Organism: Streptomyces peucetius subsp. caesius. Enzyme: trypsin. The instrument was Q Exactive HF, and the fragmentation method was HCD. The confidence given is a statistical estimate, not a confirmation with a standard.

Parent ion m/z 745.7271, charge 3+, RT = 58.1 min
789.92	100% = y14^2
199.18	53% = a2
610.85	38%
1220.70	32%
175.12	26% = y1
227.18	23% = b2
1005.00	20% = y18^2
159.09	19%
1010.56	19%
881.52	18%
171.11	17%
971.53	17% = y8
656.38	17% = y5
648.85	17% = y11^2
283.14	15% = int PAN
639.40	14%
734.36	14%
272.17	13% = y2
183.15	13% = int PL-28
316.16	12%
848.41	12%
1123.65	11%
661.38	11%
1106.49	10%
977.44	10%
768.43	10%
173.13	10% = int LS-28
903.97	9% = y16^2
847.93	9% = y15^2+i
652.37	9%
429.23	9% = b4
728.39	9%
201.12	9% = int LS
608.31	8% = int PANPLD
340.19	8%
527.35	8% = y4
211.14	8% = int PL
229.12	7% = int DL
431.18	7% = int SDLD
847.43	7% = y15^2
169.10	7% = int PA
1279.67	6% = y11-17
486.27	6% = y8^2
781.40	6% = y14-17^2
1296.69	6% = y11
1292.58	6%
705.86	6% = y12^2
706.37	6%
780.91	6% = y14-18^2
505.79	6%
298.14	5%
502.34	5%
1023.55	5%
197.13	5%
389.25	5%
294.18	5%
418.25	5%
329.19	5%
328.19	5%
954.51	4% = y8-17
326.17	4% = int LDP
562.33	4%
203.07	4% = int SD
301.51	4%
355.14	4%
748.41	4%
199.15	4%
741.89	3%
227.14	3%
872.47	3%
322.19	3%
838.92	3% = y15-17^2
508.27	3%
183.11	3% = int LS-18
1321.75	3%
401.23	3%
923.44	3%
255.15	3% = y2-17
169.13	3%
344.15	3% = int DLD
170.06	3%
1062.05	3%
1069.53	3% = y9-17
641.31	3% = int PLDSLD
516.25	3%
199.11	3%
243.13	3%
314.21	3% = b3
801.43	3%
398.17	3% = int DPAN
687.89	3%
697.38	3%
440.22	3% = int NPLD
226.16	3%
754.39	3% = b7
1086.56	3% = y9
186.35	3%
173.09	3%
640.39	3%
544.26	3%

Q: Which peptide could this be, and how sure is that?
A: ILSDLDPANPLDSLDEVRPR
Match probability: 0.99